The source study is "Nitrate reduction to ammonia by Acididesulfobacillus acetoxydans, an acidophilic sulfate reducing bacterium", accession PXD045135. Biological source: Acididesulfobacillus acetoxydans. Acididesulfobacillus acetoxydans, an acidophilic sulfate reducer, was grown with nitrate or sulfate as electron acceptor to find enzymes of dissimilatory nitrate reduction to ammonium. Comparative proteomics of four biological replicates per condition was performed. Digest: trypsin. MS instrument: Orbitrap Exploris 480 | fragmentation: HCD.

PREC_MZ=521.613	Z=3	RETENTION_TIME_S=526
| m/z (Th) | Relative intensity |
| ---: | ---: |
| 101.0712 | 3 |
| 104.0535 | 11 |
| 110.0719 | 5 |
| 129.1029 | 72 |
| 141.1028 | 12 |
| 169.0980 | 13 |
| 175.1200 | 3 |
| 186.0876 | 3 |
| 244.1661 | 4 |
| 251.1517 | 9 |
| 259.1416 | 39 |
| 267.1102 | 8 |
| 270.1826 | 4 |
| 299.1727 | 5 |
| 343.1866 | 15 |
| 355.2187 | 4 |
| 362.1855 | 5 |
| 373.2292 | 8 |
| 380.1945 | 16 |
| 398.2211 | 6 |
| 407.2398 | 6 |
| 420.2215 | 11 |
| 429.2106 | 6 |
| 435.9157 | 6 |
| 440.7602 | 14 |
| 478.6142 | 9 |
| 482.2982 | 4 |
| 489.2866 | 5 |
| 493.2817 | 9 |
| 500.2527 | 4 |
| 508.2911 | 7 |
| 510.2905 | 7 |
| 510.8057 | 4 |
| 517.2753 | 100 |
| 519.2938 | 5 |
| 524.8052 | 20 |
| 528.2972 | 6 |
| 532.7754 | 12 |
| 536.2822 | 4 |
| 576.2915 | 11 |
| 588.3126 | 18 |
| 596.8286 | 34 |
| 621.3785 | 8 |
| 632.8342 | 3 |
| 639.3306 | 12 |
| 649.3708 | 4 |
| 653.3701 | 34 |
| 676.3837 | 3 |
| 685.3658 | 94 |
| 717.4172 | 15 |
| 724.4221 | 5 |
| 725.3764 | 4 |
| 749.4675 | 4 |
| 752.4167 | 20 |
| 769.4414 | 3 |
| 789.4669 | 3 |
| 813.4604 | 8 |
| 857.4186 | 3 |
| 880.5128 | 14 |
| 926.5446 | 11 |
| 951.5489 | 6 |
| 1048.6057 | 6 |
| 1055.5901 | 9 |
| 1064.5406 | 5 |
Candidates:
* LGQISPEEAEKHPK	strong
Mods: none | Chemical formula: C68H111N19O23 | Intensity explained: 15% | Cleavages seen: 4 of 13 | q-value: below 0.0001 | Order taken from the database: L1-Q3, P6-H12, P13-K14
Peak labels: 101.0712 -> immonium Q; 110.0719 -> immonium H; 129.1029 -> y1-18; 244.1661 -> y2; 299.1727 -> b3; 532.7754 -> y9^2+; 576.2915 -> y10^2+; 632.8342 -> y11^2+; 1064.5406 -> y9
Probable second peptide in the scan: MKLHELKPAPGSTR (3+), giving 175.1200 -> y1; 373.2292 -> b3; 420.2215 -> y4; 510.2905 -> b4; 517.2753 -> y5; 588.3126 -> y6; 639.3306 -> b5; 685.3658 -> y7; 752.4167 -> b6; 813.4604 -> y8; 880.5128 -> b7; 926.5446 -> y9; 1048.6057 -> b9; 1055.5901 -> y10